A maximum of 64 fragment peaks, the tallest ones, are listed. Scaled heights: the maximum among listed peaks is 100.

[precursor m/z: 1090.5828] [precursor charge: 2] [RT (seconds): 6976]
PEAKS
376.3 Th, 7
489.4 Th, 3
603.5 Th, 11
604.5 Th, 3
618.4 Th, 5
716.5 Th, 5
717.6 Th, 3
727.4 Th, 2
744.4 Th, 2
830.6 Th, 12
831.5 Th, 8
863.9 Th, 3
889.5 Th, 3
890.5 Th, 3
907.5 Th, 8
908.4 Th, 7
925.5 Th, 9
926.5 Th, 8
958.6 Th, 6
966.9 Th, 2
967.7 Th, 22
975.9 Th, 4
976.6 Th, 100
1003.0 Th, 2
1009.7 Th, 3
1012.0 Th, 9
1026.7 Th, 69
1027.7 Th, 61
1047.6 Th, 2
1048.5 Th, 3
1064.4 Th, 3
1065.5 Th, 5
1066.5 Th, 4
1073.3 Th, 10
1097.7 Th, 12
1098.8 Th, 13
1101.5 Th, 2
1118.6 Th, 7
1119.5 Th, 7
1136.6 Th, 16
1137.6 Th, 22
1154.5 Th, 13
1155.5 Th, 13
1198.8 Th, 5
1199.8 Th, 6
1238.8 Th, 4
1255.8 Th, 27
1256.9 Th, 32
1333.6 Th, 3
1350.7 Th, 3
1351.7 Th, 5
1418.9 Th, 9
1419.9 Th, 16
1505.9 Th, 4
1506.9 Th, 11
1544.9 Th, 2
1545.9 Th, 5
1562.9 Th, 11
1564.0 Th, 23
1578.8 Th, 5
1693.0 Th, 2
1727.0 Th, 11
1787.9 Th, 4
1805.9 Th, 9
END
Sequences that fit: {"TGAPQYGSYGTAPVNLNIK(+229.16)": "99%"}
Theoretical neutral mass: 2179.1476 Da
Bond coverage: 13 of 18
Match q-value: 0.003
Protein: Pre-mRNA 3'-end-processing factor FIP1 (FIP1L1, Q6UN15)
Species: Homo sapiens
Order taken from the database: T1-G2, A3-Y6, P13-V14
Peak assignments: 376.3: y1, 489.4: y2, 603.5: y3, 604.5: y3 13C, 618.4: b6, 716.5: y4, 717.6: y4 13C, 744.4: b8-H2O, 830.6: y5, 831.5: y5 13C, 907.5: b9-H2O, 925.5: b9, 1009.7: y7-NH3, 1012.0: y17++, 1026.7: y7, 1065.5: b11-H2O, 1097.7: y8, 1136.6: b12-H2O, 1137.6: b12-NH3, 1154.5: b12, 1198.8: y9, 1238.8: y10-NH3, 1255.8: y10, 1333.6: b14-NH3, 1350.7: b14, 1418.9: y11, 1505.9: y12, 1544.9: y13-H2O, 1545.9: y13-NH3, 1562.9: y13, 1787.9: b18-NH3

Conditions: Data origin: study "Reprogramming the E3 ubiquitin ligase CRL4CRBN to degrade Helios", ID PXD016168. The sample is from Homo sapiens. The sample: run type: fraction series; strain: Jurkat; material: cells; health: T-cell acute lymphoblastic leukemia cell line; time: 4 hours; tmt channels: vehicle (DMSO) x3, ALV1 1 µM, ALV2 1 µM; fraction: 15. The digestion used trypsin. Mass spectrometer Orbitrap Fusion Lumos, fragmentation CID. Fragment masses are of low resolution, good to about 0.5 m/z.